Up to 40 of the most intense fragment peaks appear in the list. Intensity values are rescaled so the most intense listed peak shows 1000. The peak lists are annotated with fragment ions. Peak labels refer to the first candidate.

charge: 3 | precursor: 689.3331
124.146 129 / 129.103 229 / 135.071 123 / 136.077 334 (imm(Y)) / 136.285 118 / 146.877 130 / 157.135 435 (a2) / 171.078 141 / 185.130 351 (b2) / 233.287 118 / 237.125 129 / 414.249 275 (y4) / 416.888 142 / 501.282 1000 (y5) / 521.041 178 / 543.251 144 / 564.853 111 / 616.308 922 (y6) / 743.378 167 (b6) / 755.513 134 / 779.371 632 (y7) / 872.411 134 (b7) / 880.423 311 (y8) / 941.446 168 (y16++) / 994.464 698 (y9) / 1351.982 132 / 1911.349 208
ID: IAEDKWETVNTYDSPAAR
Match probability: 99%
Modified residues: none
Formula: C90H136N24O32
Theoretical neutral mass: 2064.9752 Da
Precursor mass error: +1.1 ppm
Share of listed intensity explained: 71%
Bond coverage: 9 of 17
Protein: Attractin isoform X1 (LOC113494781, A0A7E5VL68)
Position in protein: 312-329
Protein's organism: Trichoplusia ni
Neutral mass: 2064.977 Da
Residues whose order the peaks leave open: I1-A2, E3-W6, T8-V9, P15-R18

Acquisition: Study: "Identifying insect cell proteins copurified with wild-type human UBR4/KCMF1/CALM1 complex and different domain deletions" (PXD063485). Sample organism: Trichoplusia ni. Sample conditions: strain: High Five cells; material: purified recombinant human UBR4/KCMF1/CALM1 complex with copurified insect proteins; extract: HisTrap affinity and size-exclusion purification. Proteolytic enzyme: trypsin. Acquisition: HCD on Orbitrap Exploris 480.